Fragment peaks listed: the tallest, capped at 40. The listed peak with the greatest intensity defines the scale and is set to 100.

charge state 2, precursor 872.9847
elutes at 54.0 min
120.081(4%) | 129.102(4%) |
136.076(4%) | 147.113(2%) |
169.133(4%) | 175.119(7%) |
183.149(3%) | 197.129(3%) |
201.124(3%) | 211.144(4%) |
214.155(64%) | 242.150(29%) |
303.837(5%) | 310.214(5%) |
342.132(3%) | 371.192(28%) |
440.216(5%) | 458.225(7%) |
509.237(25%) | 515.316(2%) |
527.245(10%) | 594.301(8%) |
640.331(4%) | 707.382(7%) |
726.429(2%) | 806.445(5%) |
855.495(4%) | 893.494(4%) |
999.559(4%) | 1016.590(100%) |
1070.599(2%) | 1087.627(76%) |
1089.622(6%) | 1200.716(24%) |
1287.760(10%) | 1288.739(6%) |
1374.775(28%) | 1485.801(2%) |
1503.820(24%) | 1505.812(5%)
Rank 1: [Carbamidomethyl]-ALESSIAPIVIFASNR (confidence 70%)
Fragment matches: 120.081 immonium F, 175.119 y1, 183.149 PI-CO internal, 201.124 SI internal, 211.144 PI internal, 214.155 a2, 242.150 b2, 310.214 PIV internal, 371.192 b3, 440.216 b4-H2O, 458.225 b4, 527.245 b5-H2O, 594.301 y5, 640.331 b6-H2O, 707.382 y6, 999.559 y9-NH3, 1016.590 y9, 1070.599 y10-NH3, 1087.627 y10, 1200.716 y11, 1374.775 y13, 1485.801 y14-H2O, 1503.820 y14

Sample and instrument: The sample originates from Mus musculus. The sample: strain: C57BL/6; material: knee joint cartilage; health: osteoarthritis (anterior cruciate ligament transection). Cleaved with trypsin. Instrument = Q Exactive HF.